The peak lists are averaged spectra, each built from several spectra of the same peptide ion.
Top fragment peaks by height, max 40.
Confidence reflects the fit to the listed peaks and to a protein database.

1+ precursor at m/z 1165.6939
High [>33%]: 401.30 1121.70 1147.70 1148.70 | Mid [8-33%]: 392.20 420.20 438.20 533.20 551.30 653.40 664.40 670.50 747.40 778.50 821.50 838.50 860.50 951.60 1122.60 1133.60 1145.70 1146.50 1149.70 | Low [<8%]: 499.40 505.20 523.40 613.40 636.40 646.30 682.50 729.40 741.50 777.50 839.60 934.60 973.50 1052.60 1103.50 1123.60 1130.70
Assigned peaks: precursor-H2O at 1147.70, y3 at 401.30, y8 at 838.50, y8-NH3 at 821.50, y6 at 670.50, y9 at 951.60, b9-H2O at 860.50, y6-NH3 at 653.40, b8-H2O at 747.40, b10-H2O at 973.50, y8 13C at 839.60, y7 at 741.50, y5 at 613.40, y10 at 1052.60
Candidate peptides:
  ITLPAGPDILR, probability 99%
Modified residues: none
Share of listed intensity explained: 47%

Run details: The sample under study is from Rattus norvegicus. Fragmentation: CID. Expect fragment mass errors of up to 0.5 m/z.